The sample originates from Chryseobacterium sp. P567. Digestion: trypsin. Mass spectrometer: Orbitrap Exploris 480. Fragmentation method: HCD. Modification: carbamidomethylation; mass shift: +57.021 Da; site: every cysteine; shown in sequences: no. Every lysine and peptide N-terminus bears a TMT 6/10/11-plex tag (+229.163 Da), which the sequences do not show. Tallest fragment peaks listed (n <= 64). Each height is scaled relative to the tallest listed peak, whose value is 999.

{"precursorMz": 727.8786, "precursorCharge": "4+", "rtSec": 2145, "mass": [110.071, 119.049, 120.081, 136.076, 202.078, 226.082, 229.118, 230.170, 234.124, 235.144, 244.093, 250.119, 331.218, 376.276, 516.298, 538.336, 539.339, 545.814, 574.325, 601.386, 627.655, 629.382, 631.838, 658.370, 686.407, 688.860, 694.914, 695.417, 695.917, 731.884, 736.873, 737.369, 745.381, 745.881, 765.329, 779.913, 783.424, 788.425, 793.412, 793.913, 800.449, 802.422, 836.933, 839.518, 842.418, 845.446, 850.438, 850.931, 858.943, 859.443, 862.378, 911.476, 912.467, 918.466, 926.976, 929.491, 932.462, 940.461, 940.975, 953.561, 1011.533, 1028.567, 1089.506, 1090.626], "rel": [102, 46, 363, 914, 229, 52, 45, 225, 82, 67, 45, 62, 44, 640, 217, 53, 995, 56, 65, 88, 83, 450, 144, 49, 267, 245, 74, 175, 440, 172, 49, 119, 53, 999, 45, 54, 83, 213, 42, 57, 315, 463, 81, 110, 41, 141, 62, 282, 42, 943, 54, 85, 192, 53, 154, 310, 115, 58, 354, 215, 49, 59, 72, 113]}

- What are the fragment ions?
  376.276,y1 +K
539.339,y2 +Y
686.407,y3 +F
800.449,y4 +N
929.491,y5 +E
1028.567,y6 +V
331.218,b1 +T
516.298,b3 +QG
629.382,b4 +L
839.518,b6 +PL
953.561,b7 +N
1090.626,b8 +H
545.814,b8^2+
574.325,b9^2+ +G
631.838,b10^2+ +D
688.860,b11^2+ +N
745.881,b12^2+ +N
802.422,b13^2+ +L
859.443,b14^2+ +N
940.975,b15^2+ +Y
783.424,y4-NH3
911.476,y5-H2O
912.467,y5-NH3
1011.533,y6-NH3
736.873,b12-H2O^2+
737.369,b12-NH3^2+
793.412,b13-H2O^2+
793.913,b13-NH3^2+
850.438,b14-H2O^2+
850.931,b14-NH3^2+
932.462,b15-NH3^2+
601.386,a4
226.082,internal-EN-H2O
229.118,internal-VE
244.093,internal-EN
110.071,imm H
120.081,imm F
136.076,imm Y
230.170,cleaved tag

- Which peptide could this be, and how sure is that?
  TQGLPLNHGDNNLNYVENFYK (prob. 99%)

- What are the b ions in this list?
  b1, b3, b4, b6, b7, b8, b9, b10, b11, b12, b13, b14 and b15.